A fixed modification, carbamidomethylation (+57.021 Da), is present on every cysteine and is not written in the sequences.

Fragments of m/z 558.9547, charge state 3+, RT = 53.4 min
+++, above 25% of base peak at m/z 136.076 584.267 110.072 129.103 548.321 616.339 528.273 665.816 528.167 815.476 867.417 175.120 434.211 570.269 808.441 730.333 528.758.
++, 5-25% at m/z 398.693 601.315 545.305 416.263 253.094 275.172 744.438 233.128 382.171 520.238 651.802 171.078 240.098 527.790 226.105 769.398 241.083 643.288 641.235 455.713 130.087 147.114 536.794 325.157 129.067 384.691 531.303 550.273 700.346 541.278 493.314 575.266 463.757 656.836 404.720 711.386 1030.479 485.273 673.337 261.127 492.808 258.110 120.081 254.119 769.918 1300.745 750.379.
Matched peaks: 136.076 immonium Y, 110.072 immonium H, 548.321 y4, 867.417 b7, 175.120 y1, 434.211 b7^2+, 808.441 y6, 398.693 b6^2+, 769.398 y12^2+, 325.157 b5^2+, 404.720 y6^2+, 711.386 y5, 120.081 immonium F
Hits:
  HERPEFAPYPYLR (prob. 0.99)
Mods: none
Monoisotopic mass: 1673.8314 Da
Error: +6.5 ppm
Share of listed intensity explained: 30%
Bonds covered: 7 of 12
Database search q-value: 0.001
Source protein: Cytochrome c oxidase subunit 6A1, mitochondrial (COX6A1, A0A6J0U242)
Organism: Pogona vitticeps
Precursor neutral mass: 1673.842 Da
Likely co-fragmented peptide: HDCDLLREQYEEEQEAKAELQR, 5+, precursor 558.66. Ions: 253.094 b2, 416.263 y3, 545.305 y4, 641.235 b5, 744.438 y6, 815.476 y7

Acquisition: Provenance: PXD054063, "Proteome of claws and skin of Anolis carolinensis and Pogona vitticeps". Organisms in this study: Anolis carolinensis and Pogona vitticeps. The proteins were cleaved with trypsin. Run on Orbitrap Exploris 480, fragmented with HCD.